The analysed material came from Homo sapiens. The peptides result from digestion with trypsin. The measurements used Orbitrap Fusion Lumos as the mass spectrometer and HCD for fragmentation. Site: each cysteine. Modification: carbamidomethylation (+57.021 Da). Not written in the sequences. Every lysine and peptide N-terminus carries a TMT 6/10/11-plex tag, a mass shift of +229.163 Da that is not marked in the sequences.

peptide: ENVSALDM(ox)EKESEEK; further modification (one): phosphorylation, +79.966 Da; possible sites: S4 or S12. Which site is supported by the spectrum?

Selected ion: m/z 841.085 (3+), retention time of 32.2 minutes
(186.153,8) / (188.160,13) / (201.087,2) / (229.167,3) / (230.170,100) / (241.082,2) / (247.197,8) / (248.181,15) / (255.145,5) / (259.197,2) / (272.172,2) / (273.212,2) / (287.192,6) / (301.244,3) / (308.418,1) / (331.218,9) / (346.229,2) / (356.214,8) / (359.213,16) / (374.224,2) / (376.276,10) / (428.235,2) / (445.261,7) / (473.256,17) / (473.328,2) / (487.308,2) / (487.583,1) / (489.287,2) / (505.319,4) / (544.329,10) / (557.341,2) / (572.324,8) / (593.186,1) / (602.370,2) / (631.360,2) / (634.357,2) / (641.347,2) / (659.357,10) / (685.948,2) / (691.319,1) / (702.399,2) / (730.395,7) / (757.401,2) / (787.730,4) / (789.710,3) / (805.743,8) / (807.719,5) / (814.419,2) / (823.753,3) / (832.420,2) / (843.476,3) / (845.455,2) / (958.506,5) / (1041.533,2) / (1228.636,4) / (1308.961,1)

Ion evidence (b4 at 659.357, b5 at 730.395 and b7 at 958.506) fits S12, not S4. The site is S12, and the peptide is written ENVSALDM(ox)EKES(ph)EEK.

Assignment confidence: very strong
What each peak is:
376.276 → y1
505.319 → y2
634.357 → y3
359.213 → b1
473.256 → b2
572.324 → b3
659.357 → b4
730.395 → b5
843.476 → b6
958.506 → b7
487.308 → y2-H2O
832.420 → y5-H3PO4
641.347 → b4-H2O
331.218 → a1
445.261 → a2
544.329 → a3
631.360 → a4
702.399 → a5
230.170 → intact tag